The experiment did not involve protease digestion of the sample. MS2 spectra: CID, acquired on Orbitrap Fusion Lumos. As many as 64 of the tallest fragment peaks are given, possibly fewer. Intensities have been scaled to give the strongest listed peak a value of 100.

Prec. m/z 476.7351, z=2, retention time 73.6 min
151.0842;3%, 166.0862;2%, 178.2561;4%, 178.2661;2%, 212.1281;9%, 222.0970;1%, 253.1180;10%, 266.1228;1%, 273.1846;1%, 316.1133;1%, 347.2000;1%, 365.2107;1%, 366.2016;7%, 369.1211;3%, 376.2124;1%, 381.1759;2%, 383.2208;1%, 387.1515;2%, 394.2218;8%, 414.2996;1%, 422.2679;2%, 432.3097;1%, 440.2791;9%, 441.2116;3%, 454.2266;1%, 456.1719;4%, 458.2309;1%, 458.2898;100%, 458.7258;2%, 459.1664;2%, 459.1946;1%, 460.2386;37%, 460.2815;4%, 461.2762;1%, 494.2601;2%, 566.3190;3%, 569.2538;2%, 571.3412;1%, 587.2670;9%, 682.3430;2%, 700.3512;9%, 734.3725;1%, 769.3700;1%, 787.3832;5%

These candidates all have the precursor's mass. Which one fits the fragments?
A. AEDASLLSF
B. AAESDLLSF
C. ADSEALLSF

Answer: A, AEDASLLSF. Counting the matched b and y ions gives 9 for A, 6 for B and 6 for C.

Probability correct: 99%
Assigned peaks:
253.1180 y2
700.3512 b7
587.2670 b6
366.2016 y3
787.3832 b8
456.1719 b5-H2O
566.3190 y5
387.1515 b4
166.0862 y1
682.3430 b7-H2O
569.2538 b6-H2O
769.3700 b8-H2O
316.1133 b3
734.3725 y7-H2O
461.2762 y4-H2O